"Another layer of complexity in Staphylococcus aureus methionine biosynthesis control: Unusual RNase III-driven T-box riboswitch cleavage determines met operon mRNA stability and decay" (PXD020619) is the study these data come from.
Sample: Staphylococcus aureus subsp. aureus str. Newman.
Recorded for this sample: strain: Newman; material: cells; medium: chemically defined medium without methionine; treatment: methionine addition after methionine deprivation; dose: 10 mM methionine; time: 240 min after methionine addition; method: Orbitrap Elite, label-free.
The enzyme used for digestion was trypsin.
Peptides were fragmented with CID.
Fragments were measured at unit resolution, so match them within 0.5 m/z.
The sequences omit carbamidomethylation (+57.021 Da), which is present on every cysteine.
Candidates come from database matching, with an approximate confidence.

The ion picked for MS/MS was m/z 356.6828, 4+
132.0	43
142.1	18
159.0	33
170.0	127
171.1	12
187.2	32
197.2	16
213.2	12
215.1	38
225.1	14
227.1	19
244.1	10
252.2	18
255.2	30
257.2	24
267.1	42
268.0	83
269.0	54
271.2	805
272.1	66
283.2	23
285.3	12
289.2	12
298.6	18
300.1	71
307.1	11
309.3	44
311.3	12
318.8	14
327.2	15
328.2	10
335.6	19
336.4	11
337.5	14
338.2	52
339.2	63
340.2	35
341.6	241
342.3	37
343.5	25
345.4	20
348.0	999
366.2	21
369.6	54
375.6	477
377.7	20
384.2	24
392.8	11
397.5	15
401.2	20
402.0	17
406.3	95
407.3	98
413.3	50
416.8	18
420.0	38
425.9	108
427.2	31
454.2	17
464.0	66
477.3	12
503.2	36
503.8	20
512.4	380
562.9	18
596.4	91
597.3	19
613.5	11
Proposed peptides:
- WLTPDGHYIHGK | 99%
Modifications: none; Chemical formula: C67H94N18O17; Calculated mass: 1422.7044 Da; Error: -1.6 ppm; Intensity explained: 37%; Bond coverage: 3 of 11; Observed mass: 1422.702 Da; Order taken from the database: W1-L2, P4-D5, G6-K12
Peak labels: y7^2 = 406.3, y7^3 = 271.2, y9^2 = 512.4, y10^3 = 375.6, b2 = 300.1, y2-17 = 187.2